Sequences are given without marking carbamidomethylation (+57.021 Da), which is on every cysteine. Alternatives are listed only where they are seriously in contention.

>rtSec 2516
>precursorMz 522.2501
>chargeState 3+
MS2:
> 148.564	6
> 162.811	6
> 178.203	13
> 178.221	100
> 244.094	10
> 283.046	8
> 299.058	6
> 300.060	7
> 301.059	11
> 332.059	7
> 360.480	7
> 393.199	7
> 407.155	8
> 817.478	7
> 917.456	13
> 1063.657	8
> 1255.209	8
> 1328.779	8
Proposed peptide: NEYLQADEANK[GG]R, fairly confident
Formula: C64H101N21O25
Theoretical neutral mass: 1563.7277 Da
Mass error: +0.5 ppm
Intensity explained: 13%
Backbone bonds with an ion: 3 of 11
Protein match: E3 ubiquitin-protein ligase RNF14 (RNF14, Q9UBS8)
Protein positions: 362-373
Taxon: Homo sapiens
Precursor neutral mass: 1563.728 Da
Fragment ions: 917.456: y7; 244.094: b2 +NE; 407.155: b3 +Y

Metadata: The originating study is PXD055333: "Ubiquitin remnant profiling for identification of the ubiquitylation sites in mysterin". The sample was taken from Homo sapiens. Sample conditions: strain: HEK293T; material: cells; extract: K-ε-GG ubiquitin remnant peptide enrichment. Proteolytic enzyme: trypsin. Tandem mass spectra were obtained on Orbitrap Fusion Lumos by means of HCD fragmentation.